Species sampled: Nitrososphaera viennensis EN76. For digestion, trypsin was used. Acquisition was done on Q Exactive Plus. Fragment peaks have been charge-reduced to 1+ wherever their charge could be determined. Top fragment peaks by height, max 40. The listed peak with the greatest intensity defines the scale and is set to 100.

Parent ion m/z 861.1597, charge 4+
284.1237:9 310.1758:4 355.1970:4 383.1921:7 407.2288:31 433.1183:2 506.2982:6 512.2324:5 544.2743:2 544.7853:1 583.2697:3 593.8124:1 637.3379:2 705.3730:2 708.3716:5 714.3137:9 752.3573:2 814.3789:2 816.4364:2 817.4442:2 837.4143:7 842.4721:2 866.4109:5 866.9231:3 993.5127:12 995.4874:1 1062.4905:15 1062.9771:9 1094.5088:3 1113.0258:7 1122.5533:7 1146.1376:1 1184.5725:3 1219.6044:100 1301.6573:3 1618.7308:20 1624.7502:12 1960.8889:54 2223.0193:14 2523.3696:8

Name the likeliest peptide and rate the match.
1) KYRQEGPEVVDSDDLNDYVPEGVEAMVPYK (confidence 0.99)

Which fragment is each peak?
int. EGP at 284.1237, y2 at 310.1758, int. GPEV at 383.1921, y3 at 407.2288, int. DSDD at 433.1183, y4 at 506.2982, int. PEGVE at 512.2324, b9^2 at 544.2743, int. PEGVEA at 583.2697, b10^2 at 593.8124, y5 at 637.3379, b5 at 705.3730, y6 at 708.3716, b13^2 at 752.3573, y7 at 837.4143, b15^2 at 866.4109, y9 at 993.5127, b18^2 at 1062.4905, y10 at 1122.5533, y11 at 1219.6044, b11 at 1301.6573, b14 at 1618.7308, b17 at 1960.8889, b19 at 2223.0193

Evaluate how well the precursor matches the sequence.
Computed m/z 861.1593, giving +0.4 ppm error.